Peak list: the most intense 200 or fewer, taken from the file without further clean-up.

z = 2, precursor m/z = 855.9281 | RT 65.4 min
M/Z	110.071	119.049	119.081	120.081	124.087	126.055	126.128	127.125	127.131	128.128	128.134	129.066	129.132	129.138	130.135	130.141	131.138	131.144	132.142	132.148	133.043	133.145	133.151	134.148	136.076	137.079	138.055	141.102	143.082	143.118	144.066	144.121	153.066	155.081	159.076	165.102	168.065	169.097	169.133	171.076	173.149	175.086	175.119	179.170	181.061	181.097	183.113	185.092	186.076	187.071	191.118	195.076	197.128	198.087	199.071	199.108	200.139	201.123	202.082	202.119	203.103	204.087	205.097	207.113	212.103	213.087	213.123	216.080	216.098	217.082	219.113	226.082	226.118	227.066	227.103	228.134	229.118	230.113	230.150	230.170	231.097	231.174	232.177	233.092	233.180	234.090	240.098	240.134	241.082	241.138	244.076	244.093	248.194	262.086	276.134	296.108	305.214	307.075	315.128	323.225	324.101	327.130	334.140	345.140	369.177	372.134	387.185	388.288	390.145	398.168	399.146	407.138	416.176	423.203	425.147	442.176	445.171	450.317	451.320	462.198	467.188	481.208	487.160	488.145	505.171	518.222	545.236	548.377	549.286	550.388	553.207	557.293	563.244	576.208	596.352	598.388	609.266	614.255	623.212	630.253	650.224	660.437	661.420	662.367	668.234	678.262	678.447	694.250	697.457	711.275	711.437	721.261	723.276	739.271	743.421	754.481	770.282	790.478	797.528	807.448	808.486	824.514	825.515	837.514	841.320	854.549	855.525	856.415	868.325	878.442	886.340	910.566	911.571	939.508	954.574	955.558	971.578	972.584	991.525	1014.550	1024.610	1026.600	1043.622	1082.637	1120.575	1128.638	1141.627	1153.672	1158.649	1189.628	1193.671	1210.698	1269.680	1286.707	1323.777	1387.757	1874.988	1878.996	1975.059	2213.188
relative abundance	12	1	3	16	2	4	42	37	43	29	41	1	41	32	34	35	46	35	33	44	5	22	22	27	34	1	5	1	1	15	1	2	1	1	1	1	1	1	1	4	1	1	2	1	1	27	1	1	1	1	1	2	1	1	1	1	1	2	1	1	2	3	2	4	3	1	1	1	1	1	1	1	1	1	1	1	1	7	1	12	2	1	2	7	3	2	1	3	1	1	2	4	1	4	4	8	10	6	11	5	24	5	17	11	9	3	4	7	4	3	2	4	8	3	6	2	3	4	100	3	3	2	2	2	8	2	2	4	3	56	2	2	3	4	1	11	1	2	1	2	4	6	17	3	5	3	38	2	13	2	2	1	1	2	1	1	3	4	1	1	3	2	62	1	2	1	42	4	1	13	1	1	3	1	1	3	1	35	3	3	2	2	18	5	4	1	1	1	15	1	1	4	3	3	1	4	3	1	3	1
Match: YC(cam)TQDAFFQVK(tmtpro)
How sure: 99%
Modifications: carbamidomethylation on C2 and a TMTpro tag on K11; Calculated monoisotopic mass: 1709.8408 Da; Precursor error: +0.5 ppm; Intensity explained: 75%; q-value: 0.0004; Protein's organism: Rattus norvegicus; Neutral mass: 1709.842 Da
Assigned peaks:
120.081 → F immonium
126.128 → reporter ion
127.125 → reporter ion
127.131 → reporter ion
128.128 → reporter ion
128.134 → reporter ion
129.132 → reporter ion
129.138 → reporter ion
130.135 → reporter ion
130.141 → reporter ion
131.138 → reporter ion
131.144 → reporter ion
132.142 → reporter ion
132.148 → reporter ion
133.043 → C(cam) immonium
133.145 → reporter ion
133.151 → reporter ion
134.148 → reporter ion
136.076 → Y immonium
137.079 → Y immonium M+1
159.076 → internal DA-CO
187.071 → internal DA
191.118 → internal AF-CO
200.139 → internal QV-CO
202.119 → internal TQ-CO
212.103 → internal TQ-H2O
216.098 → internal QD-CO
219.113 → internal AF
228.134 → internal QV
230.113 → internal TQ
234.090 → internal C(cam)T-CO
244.076 → internal C(cam)T-H2O
244.093 → internal QD
262.086 → internal C(cam)T
276.134 → internal FQ
296.108 → a2
305.214 → tag ion
315.128 → internal QDA
324.101 → b2
327.130 → internal TQD-H2O
334.140 → internal DAF
345.140 → internal TQD
372.134 → internal C(cam)TQ-H2O
390.145 → internal C(cam)TQ
407.138 → b3-H2O
416.176 → internal TQDA
423.203 → internal FFQ
425.147 → b3
451.320 → y1
462.198 → internal QDAF
481.208 → internal DAFF
505.171 → internal C(cam)TQD
550.388 → y2
553.207 → b4
650.224 → b5-H2O
660.437 → y3-H2O
661.420 → y3-NH3
668.234 → b5
678.447 → y3
711.275 → a6
721.261 → b6-H2O
739.271 → b6
808.486 → y4-NH3
825.515 → y4
868.325 → b7-H2O
886.340 → b7
955.558 → y5-NH3
972.584 → y5
1026.600 → y6-NH3
1043.622 → y6
1141.627 → y7-NH3
1158.649 → y7
1269.680 → y8-NH3
1286.707 → y8
1387.757 → y9

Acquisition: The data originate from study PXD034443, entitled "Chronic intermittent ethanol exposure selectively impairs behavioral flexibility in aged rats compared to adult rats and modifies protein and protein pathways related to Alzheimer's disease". This sample is of Rattus norvegicus origin. The sample: material: hippocampus; time: young adult (8 weeks old at start); tmt mix: ethanol gavage and water gavage rats; fraction: 23. Proteolytic enzyme: trypsin. These spectra were measured on Q Exactive HF.